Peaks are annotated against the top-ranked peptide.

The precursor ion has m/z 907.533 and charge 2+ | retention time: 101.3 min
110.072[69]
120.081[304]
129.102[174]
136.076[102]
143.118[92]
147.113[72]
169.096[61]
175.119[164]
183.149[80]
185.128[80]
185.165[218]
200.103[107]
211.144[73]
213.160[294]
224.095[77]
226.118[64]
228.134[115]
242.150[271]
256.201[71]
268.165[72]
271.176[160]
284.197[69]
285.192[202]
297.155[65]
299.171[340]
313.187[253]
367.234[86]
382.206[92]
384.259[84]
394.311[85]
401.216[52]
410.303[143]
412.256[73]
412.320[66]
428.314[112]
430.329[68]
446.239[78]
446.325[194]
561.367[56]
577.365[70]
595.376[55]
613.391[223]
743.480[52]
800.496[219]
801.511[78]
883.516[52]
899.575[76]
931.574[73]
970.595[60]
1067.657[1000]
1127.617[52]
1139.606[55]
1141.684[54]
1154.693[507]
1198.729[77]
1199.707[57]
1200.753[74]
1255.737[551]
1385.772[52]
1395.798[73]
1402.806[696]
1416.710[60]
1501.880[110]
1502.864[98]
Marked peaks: 175.119 y(1) +R; 743.480 y(7); 800.496 y(8) +G; 899.575 y(9) +V; 1067.657 y(11) +PA; 1154.693 y(12) +S; 1255.737 y(13) +T; 1402.806 y(14) +F; 1501.880 y(15) +V; 185.128 b(2) +IA; 242.150 b(3) +G; 313.187 b(4) +A; 412.256 b(5) +V; 271.176 y(2)-NH3; 1385.772 y(14)-NH3; 285.192 a(4); 384.259 a(5); 169.096 int. PA; 200.103 int. AGA; 228.134 int. GAV; 268.165 int. PAV; 299.171 int. AGAV; 120.081 imm F
Likeliest peptide: IAGAVFTSPAVGSILAAIR
ID confidence: very strong, 99%
Calculated mass: 1813.0462 Da
Intensity explained: 60%
Bonds covered: 11 of 18
Taxon: Homo sapiens
Neutral mass: 1813.051 Da

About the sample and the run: The sample material stems from Homo sapiens. Conditions of this sample: material: liver tissue; method: LC-MS/MS, Q Exactive HF. The spectra were recorded with HCD fragmentation.